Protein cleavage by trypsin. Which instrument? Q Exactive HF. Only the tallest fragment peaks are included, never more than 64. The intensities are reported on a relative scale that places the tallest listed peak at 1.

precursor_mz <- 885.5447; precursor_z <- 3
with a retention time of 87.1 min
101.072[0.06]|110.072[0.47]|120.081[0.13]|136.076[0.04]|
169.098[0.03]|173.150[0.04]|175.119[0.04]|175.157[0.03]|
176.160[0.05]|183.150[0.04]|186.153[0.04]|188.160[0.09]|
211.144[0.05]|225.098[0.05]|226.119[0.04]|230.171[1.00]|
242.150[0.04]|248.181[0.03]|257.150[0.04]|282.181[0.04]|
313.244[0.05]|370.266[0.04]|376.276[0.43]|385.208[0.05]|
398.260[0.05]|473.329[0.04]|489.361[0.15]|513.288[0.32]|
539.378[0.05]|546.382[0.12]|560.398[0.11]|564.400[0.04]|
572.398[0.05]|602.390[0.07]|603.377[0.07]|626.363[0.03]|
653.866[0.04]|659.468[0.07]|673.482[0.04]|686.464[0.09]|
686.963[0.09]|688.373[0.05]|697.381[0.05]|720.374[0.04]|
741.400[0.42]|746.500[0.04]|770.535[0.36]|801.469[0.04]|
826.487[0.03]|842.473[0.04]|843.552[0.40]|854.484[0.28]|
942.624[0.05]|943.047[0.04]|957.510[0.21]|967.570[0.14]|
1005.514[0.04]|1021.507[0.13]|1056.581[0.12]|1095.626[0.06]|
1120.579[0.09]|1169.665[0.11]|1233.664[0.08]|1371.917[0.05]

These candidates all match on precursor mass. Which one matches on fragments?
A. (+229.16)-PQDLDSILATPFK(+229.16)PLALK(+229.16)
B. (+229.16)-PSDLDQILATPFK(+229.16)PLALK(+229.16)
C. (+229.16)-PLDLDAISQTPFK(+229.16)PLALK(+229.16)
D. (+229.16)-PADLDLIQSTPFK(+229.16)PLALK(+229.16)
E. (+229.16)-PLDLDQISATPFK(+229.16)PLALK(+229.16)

(+229.16)-PADLDLIQSTPFK(+229.16)PLALK(+229.16), labeled D.

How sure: high
Fragment ions: 101.07 immonium Q, 120.08 immonium F, 230.17 cleaved tag, 282.18 int PLA, 370.27 a2, 376.28 y1, 398.26 b2, 489.36 y2, 513.29 b3, 560.40 y3, 564.40 y6++, 602.39 int PFK(+229.16), 673.48 y4, 686.46 y8++, 686.96 y8++ M+1, 741.40 b5, 770.54 y5, 826.49 a6, 854.48 b6, 943.05 b13++, 967.57 b7, 1095.63 b8, 1371.92 y8